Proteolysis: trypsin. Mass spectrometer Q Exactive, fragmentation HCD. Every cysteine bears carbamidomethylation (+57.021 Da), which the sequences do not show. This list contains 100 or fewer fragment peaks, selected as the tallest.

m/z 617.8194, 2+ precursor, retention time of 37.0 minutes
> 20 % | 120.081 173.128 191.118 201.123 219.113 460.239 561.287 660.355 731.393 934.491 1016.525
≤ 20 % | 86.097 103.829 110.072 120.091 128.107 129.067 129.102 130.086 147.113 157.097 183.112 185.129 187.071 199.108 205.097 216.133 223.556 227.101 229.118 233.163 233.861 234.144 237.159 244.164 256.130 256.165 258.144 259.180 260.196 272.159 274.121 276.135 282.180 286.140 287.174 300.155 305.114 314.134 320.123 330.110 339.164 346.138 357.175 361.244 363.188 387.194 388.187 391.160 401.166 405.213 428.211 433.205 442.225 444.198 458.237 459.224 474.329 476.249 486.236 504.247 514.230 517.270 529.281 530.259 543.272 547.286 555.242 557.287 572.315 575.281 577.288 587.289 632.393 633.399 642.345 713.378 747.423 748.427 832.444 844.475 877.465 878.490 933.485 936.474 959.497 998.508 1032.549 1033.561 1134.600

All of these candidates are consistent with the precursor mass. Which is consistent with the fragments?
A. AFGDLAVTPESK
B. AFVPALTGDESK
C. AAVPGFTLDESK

A

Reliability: near certain
Peak annotations:
Imm-L/I	86.097
Imm-F	120.081
y1-18	129.102
y1-17	130.086
y1	147.113
VT-28 internal	173.128
VT-18 internal	183.112
LA internal	185.129
a2	191.118
TP internal	199.108
VT internal	201.123
FG internal	205.097
y2-18	216.133
b2	219.113
PE internal	227.101
DL internal	229.118
y2	234.144
AVT internal	272.159
b3	276.135
GDL internal	286.140
DLA internal	300.155
PES internal	314.134
FGD internal	320.123
GDLA internal	357.175
y3	363.188
b4	391.160
FGDL internal	433.205
y4-18	442.225
y4	460.239
a5	476.249
b5-18	486.236
b5	504.247
y5-18	543.272
a6	547.286
y5	561.287
b6	575.281
y6-18	642.345
y6	660.355
y7-18	713.378
y7	731.393
y8	844.475
y9	959.497
y10-18	998.508
y10	1016.525